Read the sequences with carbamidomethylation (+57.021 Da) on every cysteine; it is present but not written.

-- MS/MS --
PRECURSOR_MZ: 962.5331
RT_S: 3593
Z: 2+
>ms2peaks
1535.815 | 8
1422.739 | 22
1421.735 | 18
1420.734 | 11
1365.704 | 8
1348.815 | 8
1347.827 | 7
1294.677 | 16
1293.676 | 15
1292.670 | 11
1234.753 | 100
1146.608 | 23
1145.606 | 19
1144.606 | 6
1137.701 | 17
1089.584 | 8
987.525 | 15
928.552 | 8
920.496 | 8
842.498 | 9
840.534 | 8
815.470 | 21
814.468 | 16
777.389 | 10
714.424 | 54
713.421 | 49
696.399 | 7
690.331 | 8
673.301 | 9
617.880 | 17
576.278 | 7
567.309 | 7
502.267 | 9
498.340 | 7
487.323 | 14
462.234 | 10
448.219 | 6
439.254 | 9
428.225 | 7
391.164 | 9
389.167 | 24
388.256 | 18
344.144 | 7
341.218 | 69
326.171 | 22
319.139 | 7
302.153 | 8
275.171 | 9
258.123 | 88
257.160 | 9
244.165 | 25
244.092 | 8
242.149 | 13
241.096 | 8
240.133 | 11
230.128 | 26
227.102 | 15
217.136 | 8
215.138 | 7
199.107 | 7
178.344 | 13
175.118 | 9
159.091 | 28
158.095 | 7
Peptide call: NGFSGNLPPSIASLAPILR
Conf.: good, 90%
Also possible: none
Mods: none | Elemental formula: C87H142N24O25 | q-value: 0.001 | Order not fixed by the main ion series: N1-F3, S4-N6, P9-I11, A12-A15, P16-L18
Peak labels: 158.095 = y1-17 | 175.118 = y1 | 319.139 = b3 | 498.340 = y4 | 617.880 = y12^2+ | 673.301 = b7-17 | 690.331 = b7 | 840.534 = y8 | 1137.701 = y11 | 1234.753 = y12 | 1347.827 = y13

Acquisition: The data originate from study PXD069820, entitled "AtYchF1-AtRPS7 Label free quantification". Sample species: Arabidopsis thaliana. Experimental condition: material: whole seedlings; time: 11 days old. Proteolysis: trypsin. Run on Orbitrap Fusion Lumos, fragmented with HCD.